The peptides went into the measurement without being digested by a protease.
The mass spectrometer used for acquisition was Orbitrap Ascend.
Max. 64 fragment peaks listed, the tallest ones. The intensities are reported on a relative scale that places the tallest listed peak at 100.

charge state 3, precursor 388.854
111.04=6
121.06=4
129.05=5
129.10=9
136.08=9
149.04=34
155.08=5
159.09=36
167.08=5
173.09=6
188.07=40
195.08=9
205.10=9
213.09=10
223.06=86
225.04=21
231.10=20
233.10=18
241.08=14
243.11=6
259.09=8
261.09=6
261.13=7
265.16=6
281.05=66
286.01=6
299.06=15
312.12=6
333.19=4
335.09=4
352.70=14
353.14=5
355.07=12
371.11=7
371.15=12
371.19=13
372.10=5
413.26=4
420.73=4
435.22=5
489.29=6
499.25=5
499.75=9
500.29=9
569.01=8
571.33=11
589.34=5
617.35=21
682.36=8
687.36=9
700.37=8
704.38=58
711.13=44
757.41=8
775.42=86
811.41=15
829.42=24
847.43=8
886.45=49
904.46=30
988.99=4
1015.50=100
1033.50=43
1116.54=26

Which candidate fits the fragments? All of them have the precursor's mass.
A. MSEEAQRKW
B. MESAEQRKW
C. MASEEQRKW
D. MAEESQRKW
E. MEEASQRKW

E fits best. Counting the matched b and y ions gives 5 for A, 7 for B, 5 for C, 7 for D and 10 for E.

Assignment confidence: 99%
Identified fragments:
ion	m/z
imm(W)	159.09
y1+	205.10
int EE-CO	231.10
a2+	233.10
int EE-H2O	241.08
int EE	259.09
b2+	261.09
y2+	333.19
y5++	352.70
int QRK	413.26
y3+	489.29
int SQRK	500.29
y4+	617.35
y5-NH3+	687.36
y5+	704.38
y6-H2O+	757.41
y6+	775.42
y7-H2O+	886.45
y7+	904.46
y8-H2O+	1015.50
y8+	1033.50